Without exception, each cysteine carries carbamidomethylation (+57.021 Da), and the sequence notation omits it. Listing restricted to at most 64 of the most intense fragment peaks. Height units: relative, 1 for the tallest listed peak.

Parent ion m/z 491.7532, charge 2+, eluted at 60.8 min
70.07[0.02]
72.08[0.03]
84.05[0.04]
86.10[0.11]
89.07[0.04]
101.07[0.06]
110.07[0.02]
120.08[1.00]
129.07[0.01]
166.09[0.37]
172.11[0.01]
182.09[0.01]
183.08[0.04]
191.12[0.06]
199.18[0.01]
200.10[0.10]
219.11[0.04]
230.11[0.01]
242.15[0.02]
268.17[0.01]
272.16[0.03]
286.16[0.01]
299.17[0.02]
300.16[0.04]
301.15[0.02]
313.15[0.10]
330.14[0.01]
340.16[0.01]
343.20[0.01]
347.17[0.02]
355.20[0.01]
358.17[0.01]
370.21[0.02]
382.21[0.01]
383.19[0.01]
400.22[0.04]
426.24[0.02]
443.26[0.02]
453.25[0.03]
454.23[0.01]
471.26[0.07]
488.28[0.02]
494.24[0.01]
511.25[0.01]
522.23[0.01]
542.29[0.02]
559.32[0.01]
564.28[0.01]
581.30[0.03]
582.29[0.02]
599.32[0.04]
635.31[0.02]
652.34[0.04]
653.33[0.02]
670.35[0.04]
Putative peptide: AQTGLQAFF 98%
Modified residues: none | Chemical formula: C46H67N11O13 | Theoretical neutral mass: 981.4920 Da | Bond coverage: 7 of 8 | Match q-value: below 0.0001 | Order taken from the database: A1-Q2
Peak identities:
70.07[0.02] unassigned
72.08[0.03] unassigned
84.05[0.04] imm. Q-NH3
86.10[0.11] imm. L/I
89.07[0.04] unassigned
101.07[0.06] imm. Q
110.07[0.02] unassigned
120.08[1.00] imm. F
129.07[0.01] unassigned
166.09[0.37] y1
172.11[0.01] a2
182.09[0.01] b2-H2O
183.08[0.04] b2-NH3
191.12[0.06] int AF-CO
199.18[0.01] unassigned
200.10[0.10] b2
219.11[0.04] int AF
230.11[0.01] int QT
242.15[0.02] int LQ
268.17[0.01] unassigned
272.16[0.03] int TGL
286.16[0.01] unassigned
299.17[0.02] int GLQ
300.16[0.04] unassigned
301.15[0.02] b3
313.15[0.10] y2
330.14[0.01] unassigned
340.16[0.01] b4-H2O
343.20[0.01] unassigned
347.17[0.02] int QAF
355.20[0.01] unassigned
358.17[0.01] b4
370.21[0.02] int GLQA
382.21[0.01] unassigned
383.19[0.01] unassigned
400.22[0.04] int QTGL
426.24[0.02] unassigned
443.26[0.02] a5
453.25[0.03] b5-H2O
454.23[0.01] b5-NH3
471.26[0.07] b5
488.28[0.02] unassigned
494.24[0.01] y4-H2O
511.25[0.01] unassigned
522.23[0.01] unassigned
542.29[0.02] unassigned
559.32[0.01] unassigned
564.28[0.01] unassigned
581.30[0.03] b6-H2O
582.29[0.02] b6-NH3
599.32[0.04] b6
635.31[0.02] unassigned
652.34[0.04] b7-H2O
653.33[0.02] b7-NH3
670.35[0.04] b7

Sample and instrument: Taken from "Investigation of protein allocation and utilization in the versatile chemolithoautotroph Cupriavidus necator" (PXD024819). Material from Cupriavidus necator H16 was analysed. Sample details: strain: H16 (DSM 428); genome: GCA_000009285.2; material: whole cells; setting: chemostat steady state; medium: minimal medium, ammonium limitation (fructose carbon source); dilution rate: 0.20 per hour. Digestion of the proteins employed trypsin. Recorded with HCD fragmentation (instrument: Q Exactive HF).